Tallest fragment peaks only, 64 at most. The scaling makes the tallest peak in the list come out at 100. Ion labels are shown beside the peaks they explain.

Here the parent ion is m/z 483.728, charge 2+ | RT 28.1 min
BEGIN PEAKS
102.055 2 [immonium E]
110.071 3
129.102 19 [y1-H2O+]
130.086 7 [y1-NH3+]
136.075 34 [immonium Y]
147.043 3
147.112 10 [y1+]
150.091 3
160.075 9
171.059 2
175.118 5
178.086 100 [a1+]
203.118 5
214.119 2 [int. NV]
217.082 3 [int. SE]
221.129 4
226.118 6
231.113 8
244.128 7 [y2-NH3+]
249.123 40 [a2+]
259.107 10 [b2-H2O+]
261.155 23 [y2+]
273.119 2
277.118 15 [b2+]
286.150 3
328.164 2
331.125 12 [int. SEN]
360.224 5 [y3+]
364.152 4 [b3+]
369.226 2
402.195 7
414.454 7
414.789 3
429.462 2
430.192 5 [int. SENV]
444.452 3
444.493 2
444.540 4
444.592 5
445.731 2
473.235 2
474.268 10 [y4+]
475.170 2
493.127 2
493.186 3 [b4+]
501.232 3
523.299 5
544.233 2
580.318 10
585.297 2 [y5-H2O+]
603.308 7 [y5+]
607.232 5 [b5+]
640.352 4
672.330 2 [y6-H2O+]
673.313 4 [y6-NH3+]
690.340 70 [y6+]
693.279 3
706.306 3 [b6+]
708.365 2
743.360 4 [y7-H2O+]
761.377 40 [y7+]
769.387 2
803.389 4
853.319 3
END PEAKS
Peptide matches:
  [Acetyl]-YASENVNK (confident, 99%)
Mods: acetylation on the N-terminus
Order not fixed by the main ion series: none

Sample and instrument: Organism: Homo sapiens. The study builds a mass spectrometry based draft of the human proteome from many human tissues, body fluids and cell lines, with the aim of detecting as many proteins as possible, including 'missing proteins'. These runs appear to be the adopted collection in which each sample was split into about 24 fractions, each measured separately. The enzyme used for digestion was trypsin. Ion dissociation was performed by HCD.